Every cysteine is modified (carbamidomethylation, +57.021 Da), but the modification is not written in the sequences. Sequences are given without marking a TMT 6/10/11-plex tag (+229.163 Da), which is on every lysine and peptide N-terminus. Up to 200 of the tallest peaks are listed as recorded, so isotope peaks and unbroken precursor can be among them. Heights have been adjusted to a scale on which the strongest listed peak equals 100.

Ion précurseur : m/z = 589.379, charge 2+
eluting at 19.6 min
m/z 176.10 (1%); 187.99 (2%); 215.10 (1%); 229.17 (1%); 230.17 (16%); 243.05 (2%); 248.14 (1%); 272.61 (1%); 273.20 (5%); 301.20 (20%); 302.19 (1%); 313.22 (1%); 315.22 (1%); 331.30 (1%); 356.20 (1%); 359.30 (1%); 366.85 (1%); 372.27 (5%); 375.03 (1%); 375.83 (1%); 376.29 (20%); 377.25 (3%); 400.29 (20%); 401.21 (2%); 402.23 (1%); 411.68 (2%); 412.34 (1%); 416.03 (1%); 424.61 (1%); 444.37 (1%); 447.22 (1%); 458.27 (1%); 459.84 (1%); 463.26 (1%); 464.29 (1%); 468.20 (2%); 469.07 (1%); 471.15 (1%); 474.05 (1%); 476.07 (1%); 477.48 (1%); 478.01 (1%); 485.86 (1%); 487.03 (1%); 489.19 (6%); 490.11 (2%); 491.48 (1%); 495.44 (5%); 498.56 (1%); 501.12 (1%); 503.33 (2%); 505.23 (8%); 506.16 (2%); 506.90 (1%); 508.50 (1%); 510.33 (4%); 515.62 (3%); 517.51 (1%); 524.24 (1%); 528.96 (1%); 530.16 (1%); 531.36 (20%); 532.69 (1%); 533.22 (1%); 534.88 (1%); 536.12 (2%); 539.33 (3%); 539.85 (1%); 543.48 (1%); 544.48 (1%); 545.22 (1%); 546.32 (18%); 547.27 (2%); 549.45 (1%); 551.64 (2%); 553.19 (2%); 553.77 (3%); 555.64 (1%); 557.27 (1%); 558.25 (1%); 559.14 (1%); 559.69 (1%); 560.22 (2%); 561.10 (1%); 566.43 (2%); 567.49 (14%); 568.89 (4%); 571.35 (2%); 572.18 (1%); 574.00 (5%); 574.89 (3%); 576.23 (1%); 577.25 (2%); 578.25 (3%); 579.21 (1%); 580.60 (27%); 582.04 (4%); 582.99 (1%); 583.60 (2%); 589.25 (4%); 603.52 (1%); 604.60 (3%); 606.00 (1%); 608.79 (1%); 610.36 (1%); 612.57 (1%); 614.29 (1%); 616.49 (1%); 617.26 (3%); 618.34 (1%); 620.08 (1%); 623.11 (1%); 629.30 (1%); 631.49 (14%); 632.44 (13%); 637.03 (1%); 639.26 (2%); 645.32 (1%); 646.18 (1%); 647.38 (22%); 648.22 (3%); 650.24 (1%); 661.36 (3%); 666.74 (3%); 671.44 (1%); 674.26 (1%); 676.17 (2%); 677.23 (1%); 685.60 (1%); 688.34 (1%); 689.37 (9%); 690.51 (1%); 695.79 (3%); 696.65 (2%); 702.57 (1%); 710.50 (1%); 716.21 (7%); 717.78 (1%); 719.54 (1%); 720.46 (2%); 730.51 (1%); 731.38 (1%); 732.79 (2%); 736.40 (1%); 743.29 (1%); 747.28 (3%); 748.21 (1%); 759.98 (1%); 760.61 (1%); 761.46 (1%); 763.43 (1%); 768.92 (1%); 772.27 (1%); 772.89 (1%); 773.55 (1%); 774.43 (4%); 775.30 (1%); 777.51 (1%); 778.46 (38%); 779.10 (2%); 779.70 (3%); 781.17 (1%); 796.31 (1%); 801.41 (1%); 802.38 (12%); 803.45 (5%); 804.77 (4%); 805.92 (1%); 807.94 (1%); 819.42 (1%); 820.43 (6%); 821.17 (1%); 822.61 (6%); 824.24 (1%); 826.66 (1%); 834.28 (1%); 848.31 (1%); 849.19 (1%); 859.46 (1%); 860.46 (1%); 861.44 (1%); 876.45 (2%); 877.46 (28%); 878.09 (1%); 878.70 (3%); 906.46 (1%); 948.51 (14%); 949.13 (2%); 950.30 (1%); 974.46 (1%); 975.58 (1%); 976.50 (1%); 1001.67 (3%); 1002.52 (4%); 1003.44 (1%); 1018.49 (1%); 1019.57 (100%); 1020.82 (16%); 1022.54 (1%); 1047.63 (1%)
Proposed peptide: AVMTGLK
How sure: 99%
Modifications: only the fixed ones | Chemical formula: C47[13C]8H98N10[15N]2O13S | Monoisotopic mass: 1176.7306 Da | Share of listed intensity explained: 38% | Backbone bonds with an ion: 6 of 6 | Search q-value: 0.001 | Protein match: Pyridoxine 5'-phosphate synthase (pdxJ, P0A795) | Position in protein: 222-228 | Precursor neutral mass: 1176.743 Da | Order not fixed by the main ion series: none
Peak labels:
273.20  a1
301.20  b1
372.27  a2
376.29  y1
377.25  y1 isotope
400.29  b2
401.21  b2 isotope
503.33  a3
531.36  b3
546.32  y3
547.27  y3 isotope
580.60  prec-18^2+
647.38  y4
648.22  y4 isotope
661.36  a5
689.37  b5
690.51  b5 isotope
774.43  a6
778.46  y5
802.38  b6
803.45  b6 isotope
877.46  y6

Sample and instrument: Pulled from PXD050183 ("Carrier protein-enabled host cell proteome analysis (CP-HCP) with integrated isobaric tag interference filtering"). Sample from Escherichia coli. Proteins were proteolysed with trypsin. Instrument and fragmentation method: Orbitrap Fusion, CID. Expect fragment mass errors of up to 0.5 m/z.